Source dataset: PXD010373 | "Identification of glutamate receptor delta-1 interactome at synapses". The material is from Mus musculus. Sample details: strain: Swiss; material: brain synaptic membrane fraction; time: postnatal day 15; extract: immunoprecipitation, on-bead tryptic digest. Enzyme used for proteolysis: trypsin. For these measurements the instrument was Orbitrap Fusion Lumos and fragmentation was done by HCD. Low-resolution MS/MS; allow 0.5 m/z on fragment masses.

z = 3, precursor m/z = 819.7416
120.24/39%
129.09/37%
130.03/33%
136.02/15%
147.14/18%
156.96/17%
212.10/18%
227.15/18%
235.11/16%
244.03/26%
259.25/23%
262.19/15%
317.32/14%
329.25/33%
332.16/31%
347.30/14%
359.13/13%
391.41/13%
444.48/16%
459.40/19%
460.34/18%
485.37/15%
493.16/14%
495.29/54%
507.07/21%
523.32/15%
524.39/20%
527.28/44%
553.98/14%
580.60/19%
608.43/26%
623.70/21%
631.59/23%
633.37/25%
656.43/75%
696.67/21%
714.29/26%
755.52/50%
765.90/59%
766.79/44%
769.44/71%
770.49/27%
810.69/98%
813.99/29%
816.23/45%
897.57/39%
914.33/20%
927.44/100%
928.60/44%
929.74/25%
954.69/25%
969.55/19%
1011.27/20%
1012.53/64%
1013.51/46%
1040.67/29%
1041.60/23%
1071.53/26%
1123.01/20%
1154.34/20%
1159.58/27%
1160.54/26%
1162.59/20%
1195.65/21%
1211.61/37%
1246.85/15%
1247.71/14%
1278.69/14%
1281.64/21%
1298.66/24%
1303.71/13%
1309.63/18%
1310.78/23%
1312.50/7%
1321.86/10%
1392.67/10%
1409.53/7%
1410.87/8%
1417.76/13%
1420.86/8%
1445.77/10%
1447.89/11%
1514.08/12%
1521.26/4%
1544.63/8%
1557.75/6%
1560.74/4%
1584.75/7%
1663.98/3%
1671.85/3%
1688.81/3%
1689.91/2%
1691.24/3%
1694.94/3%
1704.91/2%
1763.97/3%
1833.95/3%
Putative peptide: REIQEIQDFSGNLGDFIYGQK
Probability correct: 0.99
Calculated monoisotopic mass: 2456.1972 Da
Cleavages seen: 15 of 20
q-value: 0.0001
Source protein: Microtubule-actin cross-linking factor 1, isoforms 1/2/3/4 (Macf1, Q9QXZ0)
Residues: 2562-2582
Precursor neutral mass: 2456.203 Da
Order not shown by the fragments: R1-Q4, G14-D15, G19-Q20
Annotation: 927.44 [y8]; 656.43 [b5]; 769.44 [b6]; 1012.53 [b8]; 765.90 [b13++]; 495.29 [y4]; 755.52 [y6]; 1013.51 [b8 isotope]; 928.60 [y8 isotope]; 527.28 [b4]; 897.57 [b7]; 120.24 [imm. F]; 129.09 [a1 or y1-H2O]; 1211.61 [y11]; 332.16 [y3]; 1040.67 [y9]; 813.99 [parent-H2O+++]; 1159.58 [b9]; 770.49 [b6 isotope]; 608.43 [y5]; 1298.66 [y12]; 1041.60 [y9 isotope]; 1281.64 [y12-NH3]; 623.70 [b10++]; 507.07 [b8++]; 580.60 [b9++]; 147.14 [y1]; 136.02 [imm. Y]; 1417.76 [b12]; 1303.71 [b11]; 1445.77 [y13]; 1560.74 [y14]; 1671.85 [y15-NH3]; 1688.81 [y15]; 1689.91 [y15 isotope]